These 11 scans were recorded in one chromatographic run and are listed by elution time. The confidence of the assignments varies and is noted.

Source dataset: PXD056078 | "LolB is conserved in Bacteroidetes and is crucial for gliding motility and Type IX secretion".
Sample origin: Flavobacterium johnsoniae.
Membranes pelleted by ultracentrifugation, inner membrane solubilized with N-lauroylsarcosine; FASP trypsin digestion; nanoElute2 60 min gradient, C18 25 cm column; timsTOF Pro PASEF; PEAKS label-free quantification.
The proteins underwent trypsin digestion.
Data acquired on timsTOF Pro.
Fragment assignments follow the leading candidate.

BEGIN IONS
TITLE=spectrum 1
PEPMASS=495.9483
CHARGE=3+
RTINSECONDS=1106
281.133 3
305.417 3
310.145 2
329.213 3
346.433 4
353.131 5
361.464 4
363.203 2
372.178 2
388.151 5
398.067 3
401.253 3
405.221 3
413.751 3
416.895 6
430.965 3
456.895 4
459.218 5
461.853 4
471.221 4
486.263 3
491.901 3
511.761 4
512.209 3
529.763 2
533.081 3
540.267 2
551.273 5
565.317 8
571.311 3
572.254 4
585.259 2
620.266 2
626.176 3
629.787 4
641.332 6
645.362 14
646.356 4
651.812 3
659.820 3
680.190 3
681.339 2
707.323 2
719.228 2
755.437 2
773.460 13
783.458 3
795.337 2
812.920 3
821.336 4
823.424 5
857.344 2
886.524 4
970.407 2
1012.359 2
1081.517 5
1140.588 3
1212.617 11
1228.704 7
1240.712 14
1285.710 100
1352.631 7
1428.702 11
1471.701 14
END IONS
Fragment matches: y5 (645.362); y6 (773.460); y7 (886.524); y9 2+ (565.317); y10 (1228.704); y11 (1285.710); b5 (486.263); y3-H2O (401.253); y6-H2O (755.437)
Potential peptides:
1. SIGVENLKPEK[Carbamidomethyl]SK: 0.65
2. SIGVENLKPEKSK[Carbamidomethyl]: 0.05
Precursor neutral mass: 1484.823 Da

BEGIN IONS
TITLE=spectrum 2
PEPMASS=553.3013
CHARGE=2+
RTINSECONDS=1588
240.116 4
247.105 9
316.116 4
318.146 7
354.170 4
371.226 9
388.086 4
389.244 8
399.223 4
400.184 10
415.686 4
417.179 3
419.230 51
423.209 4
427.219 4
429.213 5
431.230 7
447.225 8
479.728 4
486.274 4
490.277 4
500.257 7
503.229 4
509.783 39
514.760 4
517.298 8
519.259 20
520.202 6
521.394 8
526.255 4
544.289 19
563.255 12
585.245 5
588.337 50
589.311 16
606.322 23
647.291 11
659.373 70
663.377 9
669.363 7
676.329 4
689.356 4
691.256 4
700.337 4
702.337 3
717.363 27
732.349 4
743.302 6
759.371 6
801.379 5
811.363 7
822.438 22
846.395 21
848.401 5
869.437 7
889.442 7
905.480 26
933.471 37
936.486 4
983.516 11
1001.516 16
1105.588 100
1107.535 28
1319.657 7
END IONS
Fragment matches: y3 (389.244); y4 (517.298); y5 (588.337); y6 (659.373); y7 (822.438); y8 (905.480); y9 2+ (509.783); b4 (447.225); b7 (717.363); b8 (846.395); y3-H2O (371.226); b4-H2O (429.213); b5-H2O (500.257); b7-NH3 (700.337); a4 (419.230); parent-H2O 2+ (544.289); parent (1105.588); internal T[Dehydrated]YA (318.146); internal AAQE (400.184); internal LT[Dehydrated]YA (431.230)
Potential peptides:
1. SLT[Dehydrated]YAAQELK: 0.85
2. S[Dehydrated]LTYAAQELK: 0.05
Monoisotopic mass: 1104.5815 Da; Cleavages seen: 8 of 9; Precursor neutral mass: 1104.588 Da; Order not shown by the fragments: L9-K10

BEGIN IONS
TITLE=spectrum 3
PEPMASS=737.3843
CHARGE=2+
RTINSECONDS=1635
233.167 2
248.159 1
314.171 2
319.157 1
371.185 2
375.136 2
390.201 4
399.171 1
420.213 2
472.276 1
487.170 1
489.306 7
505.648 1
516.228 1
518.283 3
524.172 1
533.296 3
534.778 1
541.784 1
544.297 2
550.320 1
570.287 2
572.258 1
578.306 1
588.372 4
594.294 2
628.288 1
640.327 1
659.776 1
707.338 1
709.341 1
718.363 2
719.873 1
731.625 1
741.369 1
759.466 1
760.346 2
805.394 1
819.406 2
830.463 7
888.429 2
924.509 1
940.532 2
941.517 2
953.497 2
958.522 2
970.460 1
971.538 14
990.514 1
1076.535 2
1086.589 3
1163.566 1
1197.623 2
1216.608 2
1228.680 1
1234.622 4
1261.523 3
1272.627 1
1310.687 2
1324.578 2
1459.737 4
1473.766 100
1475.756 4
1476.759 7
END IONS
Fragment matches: -
Potential peptides: unknown
Precursor neutral mass: 1472.754 Da

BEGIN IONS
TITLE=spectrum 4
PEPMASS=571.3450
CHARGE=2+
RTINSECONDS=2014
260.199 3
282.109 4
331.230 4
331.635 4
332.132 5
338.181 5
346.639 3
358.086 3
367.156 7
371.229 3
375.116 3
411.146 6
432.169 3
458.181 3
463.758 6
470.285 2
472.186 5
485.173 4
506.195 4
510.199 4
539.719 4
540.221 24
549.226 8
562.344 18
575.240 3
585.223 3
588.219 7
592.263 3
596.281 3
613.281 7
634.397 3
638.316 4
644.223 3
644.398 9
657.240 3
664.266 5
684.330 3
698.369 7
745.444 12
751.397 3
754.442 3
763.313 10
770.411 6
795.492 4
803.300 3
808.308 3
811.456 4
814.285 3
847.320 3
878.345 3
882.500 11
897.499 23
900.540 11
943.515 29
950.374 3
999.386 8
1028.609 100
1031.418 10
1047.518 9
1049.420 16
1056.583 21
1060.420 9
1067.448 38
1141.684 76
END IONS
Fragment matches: y2 (260.199); y3 (331.230); y6 (644.398); y7 (745.444); y10 (1028.609); b7 (698.369); b8 (811.456); b9 (882.500); y9-H2O (897.499); parent-H2O 2+ (562.344); parent (1141.684)
Potential peptides:
1. IIT[Dehydrated]STEALALK: 0.50
2. IITS[Dehydrated]TEALALK: 0.40
Precursor neutral mass: 1140.675 Da

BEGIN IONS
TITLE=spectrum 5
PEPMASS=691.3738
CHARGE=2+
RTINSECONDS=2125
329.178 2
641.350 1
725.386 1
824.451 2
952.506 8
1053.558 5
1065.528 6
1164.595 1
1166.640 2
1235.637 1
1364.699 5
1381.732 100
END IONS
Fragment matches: y7 (725.386); y8 (824.451); y10 (952.506); y11 (1053.558); y12 (1166.640); b3 (329.178); b11 (1065.528); b12 (1164.595); b13 (1235.637); parent (1381.732)
Potential peptides:
1. TNLTGAVASIDVAK + a sodium ion in place of a proton (+21.982 Da) (site open): 0.90
Precursor neutral mass: 1380.733 Da

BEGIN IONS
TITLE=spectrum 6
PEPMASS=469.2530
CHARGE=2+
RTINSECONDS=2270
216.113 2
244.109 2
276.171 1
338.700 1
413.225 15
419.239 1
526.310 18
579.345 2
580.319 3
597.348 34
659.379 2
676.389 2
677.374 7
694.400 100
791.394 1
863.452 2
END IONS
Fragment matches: y2 (276.171); y3 (413.225); y4 (526.310); y5 (597.348); y6 (694.400); b2 (244.109); y5-NH3 (580.319); y6-H2O (676.389); y6-NH3 (677.374); y6-H2O 2+ (338.700); y7-NH3 (863.452); a2 (216.113); internal PAIH (419.239)
Potential peptides:
1. GWPAIHTR: 0.99
Monoisotopic mass: 936.4930 Da; Cleavages seen: 5 of 7; Precursor neutral mass: 936.491 Da; Order not shown by the fragments: G1-W2, T7-R8

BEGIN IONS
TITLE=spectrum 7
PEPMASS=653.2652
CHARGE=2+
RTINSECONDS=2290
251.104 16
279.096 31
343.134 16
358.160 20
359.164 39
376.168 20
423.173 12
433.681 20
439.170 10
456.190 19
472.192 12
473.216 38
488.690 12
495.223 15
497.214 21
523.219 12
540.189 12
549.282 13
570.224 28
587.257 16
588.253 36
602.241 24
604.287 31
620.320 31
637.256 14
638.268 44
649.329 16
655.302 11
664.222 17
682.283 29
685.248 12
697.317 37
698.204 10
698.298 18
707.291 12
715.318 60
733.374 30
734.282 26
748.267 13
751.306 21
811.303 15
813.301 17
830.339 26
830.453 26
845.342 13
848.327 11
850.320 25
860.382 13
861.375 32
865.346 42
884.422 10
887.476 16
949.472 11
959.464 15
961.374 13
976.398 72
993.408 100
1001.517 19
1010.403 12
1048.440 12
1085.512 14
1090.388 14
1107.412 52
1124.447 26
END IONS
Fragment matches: b2 (279.096); b4 (523.219); b5 (637.256); b6 (751.306); b7 (865.346); b8 (993.408); b9 (1124.447); y3-H2O (423.173); y8-NH3 (1010.403); b6-NH3 (734.282); b7-NH3 (848.327); b9-NH3 (1107.412); a2 (251.104); a4 (495.223); internal NNN (343.134); internal PFNN (473.216); internal PFNNN (587.257); internal PFNNNQ (715.318)
Potential peptides:
1. YDPFNNNQMY: 0.99
Monoisotopic mass: 1304.5132 Da; Cleavages seen: 7 of 9; Precursor neutral mass: 1304.516 Da; Order not shown by the fragments: Y1-D2, P3-F4

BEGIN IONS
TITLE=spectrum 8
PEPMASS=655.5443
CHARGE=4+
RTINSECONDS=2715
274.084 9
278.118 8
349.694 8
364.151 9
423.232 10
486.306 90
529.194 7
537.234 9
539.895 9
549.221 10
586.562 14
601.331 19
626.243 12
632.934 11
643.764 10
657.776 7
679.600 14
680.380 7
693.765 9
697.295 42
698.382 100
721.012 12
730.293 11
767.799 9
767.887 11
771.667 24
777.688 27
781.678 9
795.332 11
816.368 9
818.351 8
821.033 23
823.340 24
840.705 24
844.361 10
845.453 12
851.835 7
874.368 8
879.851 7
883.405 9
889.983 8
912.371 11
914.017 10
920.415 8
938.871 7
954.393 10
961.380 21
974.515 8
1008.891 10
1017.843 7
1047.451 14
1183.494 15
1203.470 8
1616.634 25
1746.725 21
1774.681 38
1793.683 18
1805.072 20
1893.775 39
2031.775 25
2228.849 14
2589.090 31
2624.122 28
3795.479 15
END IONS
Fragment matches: y4 (486.306); y5 (601.331); y6 (698.382); y6 2+ (349.694); y7 (845.453); y7 2+ (423.232); y21 3+ (821.033); b15 2+ (823.340); b16 (1774.681); b17 2+ (961.380); y6-H2O (680.380); b13-H2O 2+ (693.765)
Potential peptides:
1. TGMGDGQHANNPWLQEFPDPITR plus a potassium ion in place of a proton (+37.956 Da), site not determined: 0.40
Precursor neutral mass: 2618.148 Da

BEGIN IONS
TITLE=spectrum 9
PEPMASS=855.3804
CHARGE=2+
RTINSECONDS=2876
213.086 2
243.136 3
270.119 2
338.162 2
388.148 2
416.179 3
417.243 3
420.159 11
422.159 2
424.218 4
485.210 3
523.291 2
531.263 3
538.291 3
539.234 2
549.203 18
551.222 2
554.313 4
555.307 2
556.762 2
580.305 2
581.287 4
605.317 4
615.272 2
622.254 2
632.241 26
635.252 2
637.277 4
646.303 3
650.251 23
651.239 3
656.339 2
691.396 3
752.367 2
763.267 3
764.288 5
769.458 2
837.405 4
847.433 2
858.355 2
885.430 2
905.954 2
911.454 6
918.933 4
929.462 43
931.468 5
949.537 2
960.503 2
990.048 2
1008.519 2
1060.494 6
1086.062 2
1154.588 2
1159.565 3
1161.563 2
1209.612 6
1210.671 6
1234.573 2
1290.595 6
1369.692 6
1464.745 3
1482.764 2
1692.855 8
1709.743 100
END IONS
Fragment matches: y4 (417.243); y5 (554.313); y8 (929.462); y9 (1060.494); y10 (1161.563); y10 2+ (581.287); y11 (1290.595); b3 (420.159); b4 (549.203); b5 (650.251); y11-NH3 2+ (637.277); b5-H2O (632.241); b6-H2O (763.267); a5 (622.254); parent (1709.743); internal FMH (416.179)
Potential peptides:
1. C[Pyro-carbamidomethyl]YIETMPFMHAAQK: 0.40
Precursor neutral mass: 1708.746 Da

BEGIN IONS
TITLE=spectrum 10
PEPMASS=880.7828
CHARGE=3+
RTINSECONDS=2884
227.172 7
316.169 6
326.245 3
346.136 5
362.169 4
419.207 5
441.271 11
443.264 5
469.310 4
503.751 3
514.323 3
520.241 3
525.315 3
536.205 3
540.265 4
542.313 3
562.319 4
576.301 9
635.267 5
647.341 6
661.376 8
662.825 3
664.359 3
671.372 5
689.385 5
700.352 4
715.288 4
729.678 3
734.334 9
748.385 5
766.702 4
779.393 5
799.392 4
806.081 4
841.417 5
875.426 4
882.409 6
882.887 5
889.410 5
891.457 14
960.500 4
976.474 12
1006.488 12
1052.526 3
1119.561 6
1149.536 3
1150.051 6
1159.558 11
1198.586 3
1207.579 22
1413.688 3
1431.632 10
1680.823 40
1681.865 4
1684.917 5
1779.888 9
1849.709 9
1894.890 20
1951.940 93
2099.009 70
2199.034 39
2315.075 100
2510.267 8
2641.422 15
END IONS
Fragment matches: y8 (891.457); y9 (1006.488); y9 2+ (503.751); y10 (1119.561); y15 (1680.823); y16 (1779.888); y17 (1894.890); y18 (1951.940); y18 2+ (976.474); y19 (2099.009); y21 (2315.075); y22 2+ (1207.579); b2 (227.172); b3 (326.245); b4 (441.271); b5 (542.313); b6 (689.385); b9 (960.500); y21-NH3 2+ (1149.536); y22-H2O 2+ (1198.586); b6-H2O (671.372); a5 (514.323); internal PYT (362.169)
Potential peptides:
1. ILVDTFGDVPYTEALDIDGHPQPK: 0.90
Monoisotopic mass: 2639.3119 Da; Cleavages seen: 11 of 23; Precursor neutral mass: 2639.327 Da; Order not shown by the fragments: P10-A14, I17-K24

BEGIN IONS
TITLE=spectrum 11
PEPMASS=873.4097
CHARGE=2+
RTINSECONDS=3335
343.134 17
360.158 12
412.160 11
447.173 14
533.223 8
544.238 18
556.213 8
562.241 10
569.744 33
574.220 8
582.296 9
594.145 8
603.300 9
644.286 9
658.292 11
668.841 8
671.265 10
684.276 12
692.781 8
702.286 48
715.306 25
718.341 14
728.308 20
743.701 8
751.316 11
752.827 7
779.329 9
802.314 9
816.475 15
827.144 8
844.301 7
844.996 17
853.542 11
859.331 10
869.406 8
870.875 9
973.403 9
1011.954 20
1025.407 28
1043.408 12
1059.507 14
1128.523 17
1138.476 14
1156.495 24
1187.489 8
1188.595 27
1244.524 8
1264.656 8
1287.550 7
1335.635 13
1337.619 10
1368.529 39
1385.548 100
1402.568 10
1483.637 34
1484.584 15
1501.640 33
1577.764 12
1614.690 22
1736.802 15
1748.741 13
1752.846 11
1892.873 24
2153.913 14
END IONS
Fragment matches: b5 (343.134); b8 (574.220); b11 (802.314); b12 (859.331); b14 (1043.408); b15 (1156.495); b16 (1287.550); b17 (1402.568); b18 (1501.640); b19 (1614.690); b6-H2O (412.160); b8-H2O (556.213); b14-H2O (1025.407); b15-H2O (1138.476); b17-NH3 (1385.548); b18-H2O (1483.637); b18-NH3 (1484.584); internal LMD (360.158)
Potential peptides:
1. GGGGNSGSNGGGPSLMDVIL: 0.99
Monoisotopic mass: 1744.8050 Da; Cleavages seen: 10 of 19; Precursor neutral mass: 1744.805 Da; Order not shown by the fragments: G1-N5, S6-S8, N9-G11, P13-S14